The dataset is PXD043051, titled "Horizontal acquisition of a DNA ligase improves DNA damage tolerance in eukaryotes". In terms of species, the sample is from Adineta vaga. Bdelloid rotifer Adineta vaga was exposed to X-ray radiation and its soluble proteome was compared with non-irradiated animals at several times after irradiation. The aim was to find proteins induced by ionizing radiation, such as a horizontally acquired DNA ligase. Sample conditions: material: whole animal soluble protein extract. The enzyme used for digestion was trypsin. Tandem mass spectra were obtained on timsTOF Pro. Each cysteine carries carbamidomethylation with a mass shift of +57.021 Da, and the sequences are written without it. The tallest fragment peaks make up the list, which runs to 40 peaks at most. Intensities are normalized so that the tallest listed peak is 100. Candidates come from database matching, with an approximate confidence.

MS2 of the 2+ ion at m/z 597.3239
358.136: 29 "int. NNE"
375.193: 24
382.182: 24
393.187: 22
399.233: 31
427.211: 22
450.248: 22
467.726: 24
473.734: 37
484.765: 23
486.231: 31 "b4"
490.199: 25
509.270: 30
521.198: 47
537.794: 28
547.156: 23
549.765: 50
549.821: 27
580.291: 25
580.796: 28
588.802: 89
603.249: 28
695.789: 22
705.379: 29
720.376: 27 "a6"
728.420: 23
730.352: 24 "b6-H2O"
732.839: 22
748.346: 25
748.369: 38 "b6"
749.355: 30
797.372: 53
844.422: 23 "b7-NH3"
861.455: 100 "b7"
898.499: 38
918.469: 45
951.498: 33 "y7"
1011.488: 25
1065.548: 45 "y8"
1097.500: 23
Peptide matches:
* KNNEYVLWK (confidence 98%)
Modifications: none; Monoisotopic mass: 1192.6241 Da; Precursor mass error: +7.7 ppm; Share of listed intensity explained: 27%; Cleavages seen: 5 of 8; Measured neutral mass: 1192.633 Da